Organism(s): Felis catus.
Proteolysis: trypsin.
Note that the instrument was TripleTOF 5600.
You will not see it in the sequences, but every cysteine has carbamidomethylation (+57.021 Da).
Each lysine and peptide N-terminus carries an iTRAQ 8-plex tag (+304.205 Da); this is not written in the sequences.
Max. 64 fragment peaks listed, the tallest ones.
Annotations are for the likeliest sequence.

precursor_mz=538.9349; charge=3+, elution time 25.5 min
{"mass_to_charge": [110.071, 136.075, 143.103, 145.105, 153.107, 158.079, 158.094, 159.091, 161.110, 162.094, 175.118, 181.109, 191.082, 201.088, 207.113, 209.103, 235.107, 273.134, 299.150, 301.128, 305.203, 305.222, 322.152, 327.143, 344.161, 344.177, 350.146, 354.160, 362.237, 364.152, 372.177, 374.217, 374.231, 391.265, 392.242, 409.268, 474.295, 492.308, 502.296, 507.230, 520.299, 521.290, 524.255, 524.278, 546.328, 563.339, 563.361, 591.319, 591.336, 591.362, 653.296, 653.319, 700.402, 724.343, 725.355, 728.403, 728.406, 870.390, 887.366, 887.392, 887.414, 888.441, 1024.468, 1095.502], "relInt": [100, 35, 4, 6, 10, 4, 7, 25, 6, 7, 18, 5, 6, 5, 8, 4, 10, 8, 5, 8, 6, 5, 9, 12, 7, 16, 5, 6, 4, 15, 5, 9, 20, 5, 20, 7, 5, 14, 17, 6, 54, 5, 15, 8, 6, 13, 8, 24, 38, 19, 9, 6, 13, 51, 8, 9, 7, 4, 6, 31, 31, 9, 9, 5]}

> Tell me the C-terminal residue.
Arginine, R.

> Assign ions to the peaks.
y1 +R 175.118
y3 +YW 524.255
y4 +E 653.296
y5 +A 724.343
y6 +Y 887.414
y7 +H 1024.468
y8 +A 1095.502
b1 +S 392.242
b2 +Q 520.299
b3 +A 591.336
b4 +H 728.403
y1-17 158.094
y2-17 344.177
y3-17 507.230
y5-17^2 354.160
y6-17 870.390
b2-18 502.296
a2 492.308
a3 563.339
a4 700.402
internal AH-28 181.109
internal AE 201.088
internal YA-28 207.113
internal AH 209.103
internal YA 235.107
internal HY-28 273.134
internal HY 301.128
internal YW-28 322.152
internal YW 350.146
imm H 110.071
imm Y 136.075
imm W 159.091

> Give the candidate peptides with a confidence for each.
SQAHYAEYWR
Assignment confidence: 99%
Alternative assignments: none

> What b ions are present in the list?
b1, b2, b3 and b4.

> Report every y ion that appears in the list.
y1, y3, y4, y5, y6, y7 and y8.

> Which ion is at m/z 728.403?
m/z 728.403 corresponds to b4, i.e. the first 4 residues (SQAH), charge 1+.